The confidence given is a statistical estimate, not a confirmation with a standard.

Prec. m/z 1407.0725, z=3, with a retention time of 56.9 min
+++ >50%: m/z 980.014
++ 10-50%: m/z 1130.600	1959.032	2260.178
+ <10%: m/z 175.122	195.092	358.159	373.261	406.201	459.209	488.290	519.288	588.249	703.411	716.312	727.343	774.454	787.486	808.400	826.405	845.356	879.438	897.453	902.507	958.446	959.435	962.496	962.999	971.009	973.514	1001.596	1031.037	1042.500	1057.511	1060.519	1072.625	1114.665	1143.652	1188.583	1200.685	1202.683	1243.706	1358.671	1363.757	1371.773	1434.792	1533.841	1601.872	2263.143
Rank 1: [Carbamyl]-IQKLLQDFFNGKELNKSINPDEAVAYGAAVQAAILSGDK (possible, 60%)
Precursor neutral mass: 4218.196 Da
Peak labels: 195.092 is y4-NH3 2+, 406.201 is y4, 519.288 is y5, 703.411 is y7, 774.454 is y8, 902.507 is y9, 973.514 is y20 2+, 1072.625 is y11, 1130.600 is y23 2+, 1143.652 is y12, 1200.685 is y13, 1363.757 is y14, 1434.792 is y15, 1533.841 is y16, 1959.032 is y37-H2O 2+, 2260.178 is y23

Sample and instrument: This one is from Homo sapiens. Protease used: trypsin. Peptide fragmentation: HCD.